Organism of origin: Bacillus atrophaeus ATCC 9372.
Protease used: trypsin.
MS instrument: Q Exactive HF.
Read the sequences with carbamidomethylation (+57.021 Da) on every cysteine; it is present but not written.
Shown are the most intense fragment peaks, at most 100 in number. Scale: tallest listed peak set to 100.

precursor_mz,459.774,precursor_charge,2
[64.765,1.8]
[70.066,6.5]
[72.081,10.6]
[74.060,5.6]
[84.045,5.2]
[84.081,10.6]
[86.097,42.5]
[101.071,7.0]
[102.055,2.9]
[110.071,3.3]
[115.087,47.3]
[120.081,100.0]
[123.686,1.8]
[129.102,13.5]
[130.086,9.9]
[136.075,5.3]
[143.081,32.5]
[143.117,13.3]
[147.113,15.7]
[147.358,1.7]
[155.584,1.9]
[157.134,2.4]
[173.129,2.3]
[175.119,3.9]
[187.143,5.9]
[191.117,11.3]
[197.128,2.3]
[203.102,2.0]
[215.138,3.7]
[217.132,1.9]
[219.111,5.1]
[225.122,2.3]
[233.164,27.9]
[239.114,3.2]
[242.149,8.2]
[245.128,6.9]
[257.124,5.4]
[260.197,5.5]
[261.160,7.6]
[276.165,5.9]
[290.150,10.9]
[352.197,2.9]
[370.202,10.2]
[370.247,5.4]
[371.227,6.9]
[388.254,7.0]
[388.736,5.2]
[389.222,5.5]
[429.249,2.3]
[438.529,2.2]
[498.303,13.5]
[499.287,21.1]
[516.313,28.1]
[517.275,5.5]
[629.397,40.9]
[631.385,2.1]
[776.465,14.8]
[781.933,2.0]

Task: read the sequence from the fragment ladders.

The 2+ precursor ion, m/z 459.774, has neutral mass 917.533 Da.

The y series goes from the C-terminus, and its starting value is water plus a proton (19.018):
y1 147.113: +128.095 = K
y2 260.197: +113.084 = L/I
y3 388.254: +128.057 = Q
y4 516.313: +128.059 = Q
y5 629.397: +113.084 = L/I
y6 776.465: +147.068 = F
From the final y ion to the whole peptide (MH+): 142.08 = a mass that would fit A + A

b ladder (N-terminus first), start = proton (1.007):
b2 143.081: +142.074 = a mass that would fit A + A
b3 290.150: +147.069 = F

Together the steps give (142.074 Da)FLQQLK, with each open stretch written as its mass. Leu and Ile weigh the same, so both are written L.

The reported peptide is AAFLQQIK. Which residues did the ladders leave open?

Gap 142.074 -> AA (142.074)
Total: 917.533 Da calculated, 917.533 Da from the precursor.

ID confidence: firm, 99%
Peak labels: 147.11 = y1+; 260.20 = y2+; 388.25 = y3+; 516.31 = y4+; 629.40 = y5+; 776.47 = y6+; 388.74 = y6++; 143.08 = b2+; 290.15 = b3+; 129.10 = y1-H2O+; 130.09 = y1-NH3+; 370.25 = y3-H2O+; 371.23 = y3-NH3+; 498.30 = y4-H2O+; 499.29 = y4-NH3+; 115.09 = a2+; 191.12 = internal AF-CO; 219.11 = internal AF; 233.16 = internal FL-CO; 242.15 = internal LQ; 257.12 = internal QQ; 261.16 = internal FL; 517.28 = internal FLQQ; 84.05 = Imm-Q-NH3; 84.08 = Imm-K-NH3; 86.10 = Imm-L/I; 101.07 = Imm-Q; 120.08 = Imm-F